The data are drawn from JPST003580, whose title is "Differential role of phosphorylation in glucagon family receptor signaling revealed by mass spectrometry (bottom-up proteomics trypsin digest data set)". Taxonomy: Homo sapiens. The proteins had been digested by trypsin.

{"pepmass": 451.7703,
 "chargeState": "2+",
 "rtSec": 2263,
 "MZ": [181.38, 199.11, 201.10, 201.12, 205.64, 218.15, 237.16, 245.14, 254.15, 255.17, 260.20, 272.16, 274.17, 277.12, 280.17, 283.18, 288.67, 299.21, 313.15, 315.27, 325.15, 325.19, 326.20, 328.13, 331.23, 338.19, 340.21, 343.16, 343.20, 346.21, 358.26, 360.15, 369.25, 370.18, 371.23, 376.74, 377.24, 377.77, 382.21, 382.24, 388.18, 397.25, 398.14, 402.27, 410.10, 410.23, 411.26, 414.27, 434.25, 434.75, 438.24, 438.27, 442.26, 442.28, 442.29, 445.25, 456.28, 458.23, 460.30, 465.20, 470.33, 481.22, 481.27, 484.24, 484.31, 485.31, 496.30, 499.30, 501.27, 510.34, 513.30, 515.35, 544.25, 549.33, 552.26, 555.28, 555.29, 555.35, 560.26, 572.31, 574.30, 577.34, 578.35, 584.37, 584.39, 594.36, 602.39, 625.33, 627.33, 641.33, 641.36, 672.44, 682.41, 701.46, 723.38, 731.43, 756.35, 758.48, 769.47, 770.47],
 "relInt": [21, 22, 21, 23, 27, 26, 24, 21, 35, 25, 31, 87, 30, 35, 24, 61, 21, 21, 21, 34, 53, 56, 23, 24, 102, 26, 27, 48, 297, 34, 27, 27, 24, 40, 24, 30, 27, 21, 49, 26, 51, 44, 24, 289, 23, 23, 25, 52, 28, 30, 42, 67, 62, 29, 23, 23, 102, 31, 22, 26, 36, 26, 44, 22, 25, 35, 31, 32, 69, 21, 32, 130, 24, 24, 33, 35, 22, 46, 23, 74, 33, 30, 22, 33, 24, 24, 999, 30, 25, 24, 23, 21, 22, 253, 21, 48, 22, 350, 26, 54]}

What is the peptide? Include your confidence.
TTANLAALK
ID confidence: fairly high, 95%

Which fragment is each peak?
260.20 y2
331.23 y3
370.18 b4-H2O
388.18 b4
402.27 y4
484.24 b5-NH3
501.27 b5
515.35 y5
555.28 b6-NH3
572.31 b6
625.33 b7-H2O